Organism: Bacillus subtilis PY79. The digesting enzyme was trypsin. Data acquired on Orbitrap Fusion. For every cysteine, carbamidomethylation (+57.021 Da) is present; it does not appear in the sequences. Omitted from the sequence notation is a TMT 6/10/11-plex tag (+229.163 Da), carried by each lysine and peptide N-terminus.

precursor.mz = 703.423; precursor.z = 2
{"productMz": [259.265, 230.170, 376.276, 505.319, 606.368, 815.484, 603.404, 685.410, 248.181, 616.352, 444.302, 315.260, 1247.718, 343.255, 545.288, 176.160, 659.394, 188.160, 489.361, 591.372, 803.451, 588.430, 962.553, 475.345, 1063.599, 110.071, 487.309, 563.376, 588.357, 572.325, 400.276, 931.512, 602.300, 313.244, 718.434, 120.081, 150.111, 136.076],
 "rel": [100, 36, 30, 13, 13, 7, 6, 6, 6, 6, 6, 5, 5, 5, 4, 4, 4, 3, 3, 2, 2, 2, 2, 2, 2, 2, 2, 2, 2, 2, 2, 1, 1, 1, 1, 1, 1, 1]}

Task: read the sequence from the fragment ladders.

Precursor record: m/z 703.423 | charge 2+ | neutral mass 1404.831 Da.

Beginning at water plus a proton (19.018), read the y ions from the C-terminus:
y1 376.276: +357.258 = K(+229.16)
y2 475.345: +99.069 = V
y ion 603.404: +128.059 = maybe Q, or A + G; order not shown
y ion 718.434: +115.030 = D
y ion 815.484: +97.050 = P
y ion 962.553: +147.069 = F
y ion 1063.599: +101.046 = T
Remaining mass between the last y ion and MH+: 342.24 = L/I with the terminal +229.16

b fragments, read from the N-terminus, starting with one proton (1.007):
b1 343.255: +342.248 = L/I with the terminal +229.16
b2 444.302: +101.047 = T
b3 591.372: +147.070 = F
b5 803.451: +212.079 = maybe D + P; order not shown
b ion 931.512: +128.061 = maybe Q, or A + G; order not shown
End of the b ladder to MH+ - H2O: 456.32 = maybe K(+229.16) + V; order not shown

Sequence with mass gaps: LTFPD[gap 128.061]VK. I and L are not distinguished.

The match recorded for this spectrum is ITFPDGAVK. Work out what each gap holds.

128.061 = GA (calculated 128.059)
The peptide's calculated mass is 1404.838 Da.

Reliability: confident, 99%
Fragment matches: 120.081: imm(F), 230.170: cleaved tag, 315.260: a1+, 343.255: b1+, 376.276: y1+, 444.302: b2+, 475.345: y2+, 563.376: a3+, 591.372: b3+, 603.404: y4+, 718.434: y5+, 803.451: b5+, 815.484: y6+, 931.512: b7+, 962.553: y7+, 1063.599: y8+